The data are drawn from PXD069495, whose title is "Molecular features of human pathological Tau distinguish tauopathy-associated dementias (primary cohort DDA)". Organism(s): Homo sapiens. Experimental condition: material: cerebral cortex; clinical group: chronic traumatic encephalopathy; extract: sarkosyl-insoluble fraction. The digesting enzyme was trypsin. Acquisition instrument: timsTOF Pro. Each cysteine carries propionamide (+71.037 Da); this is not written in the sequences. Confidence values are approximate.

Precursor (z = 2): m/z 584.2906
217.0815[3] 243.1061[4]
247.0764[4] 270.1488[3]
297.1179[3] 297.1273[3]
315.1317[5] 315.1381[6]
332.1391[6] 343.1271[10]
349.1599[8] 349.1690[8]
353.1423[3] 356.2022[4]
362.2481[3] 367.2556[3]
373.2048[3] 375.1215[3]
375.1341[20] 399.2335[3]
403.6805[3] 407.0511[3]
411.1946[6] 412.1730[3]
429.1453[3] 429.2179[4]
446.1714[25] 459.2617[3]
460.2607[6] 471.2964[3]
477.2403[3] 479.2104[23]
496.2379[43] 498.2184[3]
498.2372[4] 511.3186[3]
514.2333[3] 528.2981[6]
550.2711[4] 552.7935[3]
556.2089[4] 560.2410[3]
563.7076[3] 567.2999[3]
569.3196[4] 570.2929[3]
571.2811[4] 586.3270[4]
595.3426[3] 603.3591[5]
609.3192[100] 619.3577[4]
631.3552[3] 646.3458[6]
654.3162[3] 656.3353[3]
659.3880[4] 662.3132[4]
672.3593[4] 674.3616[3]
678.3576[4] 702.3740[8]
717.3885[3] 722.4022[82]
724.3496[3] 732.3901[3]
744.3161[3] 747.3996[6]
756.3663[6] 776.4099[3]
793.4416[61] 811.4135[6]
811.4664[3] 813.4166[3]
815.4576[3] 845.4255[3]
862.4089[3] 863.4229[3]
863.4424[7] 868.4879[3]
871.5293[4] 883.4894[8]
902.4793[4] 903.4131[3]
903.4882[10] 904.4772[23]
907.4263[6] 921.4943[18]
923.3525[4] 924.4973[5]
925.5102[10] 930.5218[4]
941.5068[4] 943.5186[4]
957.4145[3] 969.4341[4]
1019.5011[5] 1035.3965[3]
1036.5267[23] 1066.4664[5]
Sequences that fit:
1. MDQAIIFCR (confident)
Chemical formula: C50H82N14O14S2 | Theoretical neutral mass: 1166.5576 Da | Precursor error: +7.7 ppm | Explained intensity: 57% | Backbone bonds with an ion: 7 of 8 | Taxon: Homo sapiens | Measured neutral mass: 1166.567 Da | Residues the ladder does not order: C8-R9
Peak labels: {"b2": 247.0764, "internal DQA": 315.1317, "y2-NH3": 332.1391, "y2": 349.1690, "b3": 375.1341, "b4-NH3": 429.1453, "b4": 446.1714, "y3-NH3": 479.2104, "y3": 496.2379, "y4": 609.3192, "y5": 722.4022, "y6-NH3": 776.4099, "y6": 793.4416, "y7-NH3": 904.4772, "y7": 921.4943, "y8-NH3": 1019.5011, "y8": 1036.5267}